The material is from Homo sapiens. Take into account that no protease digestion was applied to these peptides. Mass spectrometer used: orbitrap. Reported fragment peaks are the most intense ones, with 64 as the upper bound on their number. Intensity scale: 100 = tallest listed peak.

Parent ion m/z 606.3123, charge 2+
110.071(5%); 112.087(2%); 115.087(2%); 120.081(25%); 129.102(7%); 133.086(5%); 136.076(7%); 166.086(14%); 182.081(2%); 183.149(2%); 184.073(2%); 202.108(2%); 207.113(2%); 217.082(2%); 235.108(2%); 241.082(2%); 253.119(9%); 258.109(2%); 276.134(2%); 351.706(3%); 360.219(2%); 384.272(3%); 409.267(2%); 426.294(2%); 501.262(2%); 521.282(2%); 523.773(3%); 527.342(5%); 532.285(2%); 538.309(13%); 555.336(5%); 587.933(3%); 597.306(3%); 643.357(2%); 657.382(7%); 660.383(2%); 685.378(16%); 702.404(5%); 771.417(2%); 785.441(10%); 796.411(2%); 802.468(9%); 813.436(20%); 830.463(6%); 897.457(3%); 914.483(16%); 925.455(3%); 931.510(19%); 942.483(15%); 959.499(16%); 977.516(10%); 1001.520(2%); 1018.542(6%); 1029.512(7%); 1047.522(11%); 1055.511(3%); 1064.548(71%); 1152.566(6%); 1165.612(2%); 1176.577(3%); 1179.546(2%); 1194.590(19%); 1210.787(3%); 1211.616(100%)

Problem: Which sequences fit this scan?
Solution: RLREFQESF
Posterior probability: 99%

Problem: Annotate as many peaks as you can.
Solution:
  166.086 y1
  253.119 y2
  1055.511 y8
  426.294 b3
  555.336 b4
  702.404 b5
  351.706 b5^2+
  830.463 b6
  959.499 b7
  523.773 b8^2+
  235.108 y2-H2O
  409.267 b3-NH3
  538.309 b4-NH3
  685.378 b5-NH3
  813.436 b6-NH3
  942.483 b7-NH3
  1029.512 b8-NH3
  527.342 a4
  802.468 a6
  931.510 a7
  597.306 parent-H2O^2+
  1211.616 parent
  112.087 imm. R-NH3
  120.081 imm. F

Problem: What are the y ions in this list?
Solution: y1, y2 and y8.

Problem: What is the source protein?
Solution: Microtubule-actin cross-linking factor 1, isoforms 1/2/3/4/5 (MACF1, Q9UPN3), residues 5016 to 5024.

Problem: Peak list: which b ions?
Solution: b3, b4, b5, b6, b7 and b8.